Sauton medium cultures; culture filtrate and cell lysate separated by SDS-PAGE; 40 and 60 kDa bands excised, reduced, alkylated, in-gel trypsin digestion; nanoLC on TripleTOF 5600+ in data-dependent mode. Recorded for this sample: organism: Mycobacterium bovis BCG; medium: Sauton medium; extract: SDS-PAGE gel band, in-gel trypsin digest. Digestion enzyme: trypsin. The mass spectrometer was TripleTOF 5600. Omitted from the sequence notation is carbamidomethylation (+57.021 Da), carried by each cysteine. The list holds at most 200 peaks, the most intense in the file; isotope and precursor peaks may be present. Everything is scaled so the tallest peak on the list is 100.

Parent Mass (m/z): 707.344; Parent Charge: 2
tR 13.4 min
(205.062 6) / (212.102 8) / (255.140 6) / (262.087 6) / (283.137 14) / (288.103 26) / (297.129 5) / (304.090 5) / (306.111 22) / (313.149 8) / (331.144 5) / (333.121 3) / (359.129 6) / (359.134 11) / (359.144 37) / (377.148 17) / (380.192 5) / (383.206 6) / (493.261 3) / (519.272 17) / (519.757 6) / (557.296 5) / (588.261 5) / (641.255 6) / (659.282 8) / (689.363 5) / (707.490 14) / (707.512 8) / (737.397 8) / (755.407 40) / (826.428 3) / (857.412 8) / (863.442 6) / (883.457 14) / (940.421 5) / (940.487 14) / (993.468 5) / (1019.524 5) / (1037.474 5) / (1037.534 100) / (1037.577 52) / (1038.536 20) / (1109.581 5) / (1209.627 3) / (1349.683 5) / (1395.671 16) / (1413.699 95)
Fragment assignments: y5 (557.296) | y7 +PT (755.407) | y8 +A (826.428) | y9 +G (883.457) | y10 +G (940.487) | y11 +P (1037.534) | y11²⁺ (519.272) | y13 +TA (1209.627) | b2 +GM(ox) (205.062) | b3 +T (306.111) | b4 +A (377.148) | b8 (659.282) | y7-H2O (737.397) | y11-H2O (1019.524) | b3-H2O (288.103) | b4-CH4SO (313.149) | b4-H2O (359.134) | internal PGG (212.102) | internal APGG (283.137) | internal PGGAP (380.192) | y11 iso1 (1038.536)
Candidates, best first: {"GM(ox)TAPGGAPTPVADR": "almost certain"}
Molecular formula: C58H96N18O21S | Bond coverage: 8 of 14 | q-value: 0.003 | Neutral mass: 1412.673 Da | Termini: one end was not made by the enzyme | Order not shown by the fragments: G1-M2, P9-T10, P11-R15